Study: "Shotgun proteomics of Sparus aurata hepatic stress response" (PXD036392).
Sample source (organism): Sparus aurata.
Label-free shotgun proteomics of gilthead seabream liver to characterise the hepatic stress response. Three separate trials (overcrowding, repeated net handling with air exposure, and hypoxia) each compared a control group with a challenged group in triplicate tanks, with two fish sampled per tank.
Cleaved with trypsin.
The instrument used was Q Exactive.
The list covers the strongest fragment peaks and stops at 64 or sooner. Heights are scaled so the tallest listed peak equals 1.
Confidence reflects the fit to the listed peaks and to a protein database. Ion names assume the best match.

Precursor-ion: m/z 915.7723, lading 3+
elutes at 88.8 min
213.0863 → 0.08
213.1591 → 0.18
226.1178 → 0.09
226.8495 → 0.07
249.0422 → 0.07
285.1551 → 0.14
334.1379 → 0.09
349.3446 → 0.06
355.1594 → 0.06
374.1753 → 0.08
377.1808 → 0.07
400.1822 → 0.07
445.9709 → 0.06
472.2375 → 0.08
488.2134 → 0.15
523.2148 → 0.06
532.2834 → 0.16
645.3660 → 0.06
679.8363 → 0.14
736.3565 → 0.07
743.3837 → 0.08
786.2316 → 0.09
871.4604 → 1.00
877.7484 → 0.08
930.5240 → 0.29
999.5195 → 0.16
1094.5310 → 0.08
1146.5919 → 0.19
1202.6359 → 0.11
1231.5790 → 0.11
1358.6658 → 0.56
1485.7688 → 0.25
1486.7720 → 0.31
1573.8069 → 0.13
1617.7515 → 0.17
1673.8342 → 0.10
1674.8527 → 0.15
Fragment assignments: 285.1551 = b3; 400.1822 = b4; 743.3837 = y13^2+; 930.5240 = y8; 1094.5310 = y19^2+; 1202.6359 = y11; 1485.7688 = y13; 1486.7720 = y13 isotope; 1673.8342 = y15
Top candidate: NGLDSAYSTYTSPWGTNPSQETIKK, 90%
Modified residues: none; Formula: C120H181N31O43; Monoisotopic mass: 2744.2930 Da; Matched intensity: 25%; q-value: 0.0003; Source protein: Carboxylic ester hydrolase (CEL, A0A671YWK2)
Probable second peptide in the scan: VIGSDPDFQPELAAAGSR (2+, m/z 915.46): 213.1591 = b2; 472.2375 = b5; 532.2834 = y6; 645.3660 = y7; 871.4604 = y9; 999.5195 = y10; 1146.5919 = y11; 1358.6658 = y13; 1617.7515 = y16